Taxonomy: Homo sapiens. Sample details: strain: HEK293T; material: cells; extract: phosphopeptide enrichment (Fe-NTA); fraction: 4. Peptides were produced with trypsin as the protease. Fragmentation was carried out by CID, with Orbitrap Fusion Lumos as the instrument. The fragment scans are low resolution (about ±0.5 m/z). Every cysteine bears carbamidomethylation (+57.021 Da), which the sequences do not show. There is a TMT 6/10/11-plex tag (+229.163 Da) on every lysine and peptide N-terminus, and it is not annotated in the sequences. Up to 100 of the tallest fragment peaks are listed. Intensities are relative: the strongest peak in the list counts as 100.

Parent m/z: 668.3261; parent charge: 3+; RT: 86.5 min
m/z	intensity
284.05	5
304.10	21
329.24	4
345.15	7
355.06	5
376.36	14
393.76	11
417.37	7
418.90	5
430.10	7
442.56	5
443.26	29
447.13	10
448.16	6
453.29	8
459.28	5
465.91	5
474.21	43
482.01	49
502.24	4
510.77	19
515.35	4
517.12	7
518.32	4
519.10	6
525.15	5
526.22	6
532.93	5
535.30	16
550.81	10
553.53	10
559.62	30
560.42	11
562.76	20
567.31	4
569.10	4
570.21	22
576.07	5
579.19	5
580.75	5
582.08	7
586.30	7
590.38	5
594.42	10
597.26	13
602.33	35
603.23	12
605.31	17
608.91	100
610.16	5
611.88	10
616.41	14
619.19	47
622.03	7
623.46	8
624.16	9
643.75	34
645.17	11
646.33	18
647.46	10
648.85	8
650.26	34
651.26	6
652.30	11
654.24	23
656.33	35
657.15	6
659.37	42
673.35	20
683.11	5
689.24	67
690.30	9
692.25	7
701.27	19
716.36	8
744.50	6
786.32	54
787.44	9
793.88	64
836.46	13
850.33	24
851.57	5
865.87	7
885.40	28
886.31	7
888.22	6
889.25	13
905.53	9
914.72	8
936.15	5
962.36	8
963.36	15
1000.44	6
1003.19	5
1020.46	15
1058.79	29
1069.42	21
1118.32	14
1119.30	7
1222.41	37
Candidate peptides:
1) VGTEGLVDS[Phospho]FSQGLER - very high
Modified residues: phosphorylation on S9 | Formula: C80[13C]4H137N21[15N]O32P | Mass error: -2.3 ppm | Share of listed intensity explained: 46% | Protein's organism: Homo sapiens | Observed mass: 2001.956 Da | Order not fixed by the main ion series: G2-E4, E15-R16
What each peak is: 304.10 = y2, 329.24 = b1, 417.37 = y3, 453.29 = y8-H3PO4++, 459.28 = a3, 474.21 = y4, 502.24 = y8++, 510.77 = y9-H3PO4++, 535.30 = b9-H3PO4++, 559.62 = y9++, 602.33 = y5, 603.23 = y5 isotope, 608.91 = b10-H3PO4++ or y10++, 616.41 = b4, 648.85 = b10-H2O++, 652.30 = b11-H3PO4++, 673.35 = b5, 689.24 = y6, 690.30 = y6 isotope, 701.27 = b11++, 716.36 = b12-H3PO4++, 786.32 = b6, 787.44 = b6 isotope, 793.88 = b13++, 836.46 = y7, 850.33 = b14++, 865.87 = b15-H3PO4++, 885.40 = b7, 886.31 = b7 isotope, 1000.44 = b8, 1020.46 = y9-H3PO4, 1118.32 = y9, 1119.30 = y9 isotope